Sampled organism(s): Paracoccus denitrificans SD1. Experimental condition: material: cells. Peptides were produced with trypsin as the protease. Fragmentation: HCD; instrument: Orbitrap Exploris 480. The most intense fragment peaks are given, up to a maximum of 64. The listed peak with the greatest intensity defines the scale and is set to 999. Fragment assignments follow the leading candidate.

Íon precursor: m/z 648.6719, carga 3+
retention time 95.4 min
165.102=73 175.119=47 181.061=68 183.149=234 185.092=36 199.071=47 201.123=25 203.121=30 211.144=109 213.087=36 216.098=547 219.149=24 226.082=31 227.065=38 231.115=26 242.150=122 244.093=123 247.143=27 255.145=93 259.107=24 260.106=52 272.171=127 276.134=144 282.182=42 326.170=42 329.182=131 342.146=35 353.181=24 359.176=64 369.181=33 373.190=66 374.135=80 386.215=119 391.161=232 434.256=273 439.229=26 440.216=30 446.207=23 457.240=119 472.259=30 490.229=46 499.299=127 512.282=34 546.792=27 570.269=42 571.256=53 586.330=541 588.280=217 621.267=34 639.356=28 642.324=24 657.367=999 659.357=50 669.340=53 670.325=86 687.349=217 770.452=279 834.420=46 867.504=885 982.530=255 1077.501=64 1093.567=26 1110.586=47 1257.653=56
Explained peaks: y1+ 175.119, int(PL-CO) 183.149, int(DP-CO) 185.092, b2-NH3+ 199.071, int(SL) 201.123, int(MV-CO) 203.121, int(PL) 211.144, int(DP) 213.087, b2+ 216.098, int(VF-CO) 219.149, int(MV) 231.115, int(QI) 242.150, int(QD) 244.093, int(VF) 247.143, y2-NH3+ 255.145, int(QM) 260.106, y2+ 272.171, int(FQ) 276.134, int(PLA) 282.182, int(DPL) 326.170, b3+ 329.182, int(QMV) 359.176, int(IQM) 373.190, y3+ 386.215, int(FQD) 391.161, y8++ 434.256, b4-H2O+ 439.229, b4-NH3+ 440.216, b4+ 457.240, int(IQMV) 472.259, int(VFQD) 490.229, y4+ 499.299, y10-H2O++ 546.792, b5-H2O+ 570.269, b5-NH3+ 571.256, y5+ 586.330, b5+ 588.280, y6-H2O+ 639.356, y6+ 657.367, a6+ 659.357, b6-H2O+ 669.340, b6-NH3+ 670.325, b6+ 687.349, y7+ 770.452, b7+ 834.420, y8+ 867.504, y9+ 982.530, b9+ 1077.501, y10-NH3+ 1093.567, y10+ 1110.586, y11+ 1257.653
Leading candidate: SQIQMVFQDPLASLNPR
Chance of being right: 0.99
Molecular formula: C85H138N24O26S; Precursor error: +0.2 ppm; Bond coverage: 15 of 16; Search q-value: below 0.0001; Protein's organism: Paracoccus denitrificans; Measured neutral mass: 1942.994 Da; Order taken from the database: S1-Q2